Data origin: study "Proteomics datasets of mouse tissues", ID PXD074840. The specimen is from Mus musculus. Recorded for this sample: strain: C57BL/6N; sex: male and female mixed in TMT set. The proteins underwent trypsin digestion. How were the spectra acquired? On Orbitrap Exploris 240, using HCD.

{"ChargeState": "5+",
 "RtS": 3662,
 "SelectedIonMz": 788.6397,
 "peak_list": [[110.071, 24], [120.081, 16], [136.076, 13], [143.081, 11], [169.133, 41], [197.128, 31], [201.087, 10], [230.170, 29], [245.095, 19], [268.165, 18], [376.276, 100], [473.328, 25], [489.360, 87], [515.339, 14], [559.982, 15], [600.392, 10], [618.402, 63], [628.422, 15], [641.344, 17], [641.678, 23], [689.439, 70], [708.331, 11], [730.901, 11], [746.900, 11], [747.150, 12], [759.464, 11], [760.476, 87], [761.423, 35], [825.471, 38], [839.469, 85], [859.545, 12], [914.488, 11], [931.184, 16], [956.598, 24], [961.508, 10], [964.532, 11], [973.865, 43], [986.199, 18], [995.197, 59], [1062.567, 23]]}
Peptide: (tmt)-SVVLMSHLGRPDGVPM(ox)PDK(tmt)YSLEPVAAELK(tmt)
Certainty: confident
Modifications: a TMT 6/10/11-plex tag on the N-terminus, oxidation on M16, a TMT 6/10/11-plex tag on K19 and a TMT 6/10/11-plex tag on K30 | Calculated monoisotopic mass: 3938.1618 Da | Precursor error: +0.1 ppm | Intensity explained: 80% | Backbone bonds with an ion: 14 of 29 | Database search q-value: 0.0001 | Neutral mass: 3938.162 Da | Order not shown by the fragments: S1-V3, S6-D12, G13-V14, P15-M16, P17-S21, L22-E23
Matched peaks: 110.07 imm H, 136.08 imm Y, 143.08 internal-AA, 169.13 internal-VP-CO, 197.13 internal-VP, 201.09 internal-AE, 230.17 tag ion, 245.10 internal-PM(ox), 268.17 internal-PVA, 376.28 y(1), 489.36 y(2), 515.34 b(3), 559.98 b(14) 3+, 600.39 y(3)-H2O, 618.40 y(3), 628.42 b(4), 641.34 b(16) 3+, 641.68 b(16) 3+ iso1, 689.44 y(4), 759.46 b(5), 760.48 y(5), 761.42 b(12) 2+, 839.47 b(14) 2+, 859.55 y(6), 914.49 b(21) 3+, 956.60 y(7), 961.51 b(16) 2+, 995.20 b(23) 3+